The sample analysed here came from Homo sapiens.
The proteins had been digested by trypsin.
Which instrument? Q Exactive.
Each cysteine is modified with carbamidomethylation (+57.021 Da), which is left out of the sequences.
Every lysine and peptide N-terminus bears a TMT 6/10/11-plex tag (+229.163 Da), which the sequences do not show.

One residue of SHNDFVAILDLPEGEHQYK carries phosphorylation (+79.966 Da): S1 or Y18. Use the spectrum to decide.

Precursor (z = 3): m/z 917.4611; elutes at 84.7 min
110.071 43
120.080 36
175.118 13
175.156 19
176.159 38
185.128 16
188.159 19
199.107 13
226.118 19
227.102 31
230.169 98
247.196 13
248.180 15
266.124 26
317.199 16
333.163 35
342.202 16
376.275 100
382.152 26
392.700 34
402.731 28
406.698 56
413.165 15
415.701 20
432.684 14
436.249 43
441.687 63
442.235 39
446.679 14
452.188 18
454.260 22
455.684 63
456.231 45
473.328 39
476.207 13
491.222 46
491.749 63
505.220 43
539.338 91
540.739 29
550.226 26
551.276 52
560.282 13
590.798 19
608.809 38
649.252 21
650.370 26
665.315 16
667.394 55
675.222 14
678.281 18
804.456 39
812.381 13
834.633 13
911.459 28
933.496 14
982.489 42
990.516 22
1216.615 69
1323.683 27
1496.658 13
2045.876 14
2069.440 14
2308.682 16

b5^2+ at 455.684, y2 at 539.338 and y8 at 1216.615 will fit S1 but will not fit Y18. The site of modification is S1; the peptide is S[Phospho]HNDFVAILDLPEGEHQYK.

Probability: 95%
Interpreted peaks: 376.275 (y1 +K) | 539.338 (y2 +Y) | 667.394 (y3 +Q) | 804.456 (y4 +H) | 402.731 (y4^2+) | 933.496 (y5 +E) | 990.516 (y6 +G) | 560.282 (y7^2+ +E) | 1216.615 (y8 +P) | 608.809 (y8^2+) | 382.152 (b4^2+) | 455.684 (b5^2+ +F) | 505.220 (b6^2+ +V) | 540.739 (b7^2+ +A) | 650.370 (y3-NH3) | 551.276 (y7-H2O^2+) | 436.249 (b2-H3PO4) | 665.315 (b4-H3PO4) | 333.163 (b4-H3PO4^2+) | 812.381 (b5-H3PO4) | 406.698 (b5-H3PO4^2+) | 446.679 (b5-H2O^2+) | 456.231 (b6-H3PO4^2+) | 982.489 (b7-H3PO4) | 491.749 (b7-H3PO4^2+) | 1323.683 (b10-H3PO4) | 911.459 (prec-H2O^3+) | 185.128 (internal AI) | 199.107 (internal PE-CO) | 227.102 (internal PE) | 266.124 (internal HQ) | 342.202 (internal ILD) | 413.165 (internal PEGE) | 452.188 (internal GEHQ) | 550.226 (internal PEGEH) | 678.281 (internal PEGEHQ) | 110.071 (imm. H) | 120.080 (imm. F) | 230.169 (intact tag)